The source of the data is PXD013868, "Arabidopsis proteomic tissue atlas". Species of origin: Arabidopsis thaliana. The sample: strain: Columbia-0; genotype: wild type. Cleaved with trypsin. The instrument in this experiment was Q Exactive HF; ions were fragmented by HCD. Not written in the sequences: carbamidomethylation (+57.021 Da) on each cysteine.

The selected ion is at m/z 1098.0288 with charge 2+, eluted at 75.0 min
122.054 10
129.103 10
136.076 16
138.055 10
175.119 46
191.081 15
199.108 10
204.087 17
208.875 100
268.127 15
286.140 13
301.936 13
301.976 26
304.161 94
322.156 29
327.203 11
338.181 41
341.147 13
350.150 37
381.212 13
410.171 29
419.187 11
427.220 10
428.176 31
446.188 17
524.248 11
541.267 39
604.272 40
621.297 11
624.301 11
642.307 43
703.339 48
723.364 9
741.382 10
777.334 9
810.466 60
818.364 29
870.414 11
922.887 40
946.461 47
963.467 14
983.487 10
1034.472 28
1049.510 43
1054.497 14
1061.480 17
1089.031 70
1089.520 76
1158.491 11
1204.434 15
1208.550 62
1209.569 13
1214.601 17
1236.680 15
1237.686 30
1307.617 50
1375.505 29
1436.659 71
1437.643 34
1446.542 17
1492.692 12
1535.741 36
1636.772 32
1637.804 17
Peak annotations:
| m/z | ion |
|---|---|
| 175.119 | y1 |
| 304.161 | y2 |
| 341.147 | b3-H2O |
| 419.187 | y3 |
| 428.176 | b4-H2O |
| 446.188 | b4 |
| 541.267 | b5-H2O |
| 604.272 | y5 |
| 642.307 | b6-H2O |
| 703.339 | y6 |
| 741.382 | b7-H2O |
| 818.364 | y7 |
| 870.414 | b8-H2O |
| 946.461 | y8 |
| 1061.480 | y9 |
| 1089.031 | parent-H2O++ |
| 1089.520 | parent-NH3++ |
| 1208.550 | y10 |
| 1307.617 | y11 |
| 1436.659 | y12 |
| 1492.692 | b13 |
| 1535.741 | y13 |
| 1636.772 | y14 |
Sequence: ETQSLTVEVFDKDVGQDER
Match probability: 0.99
Monoisotopic mass: 2194.0390 Da
Intensity explained: 51%
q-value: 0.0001
Stretches of unproven order: E1-S4, G15-Q16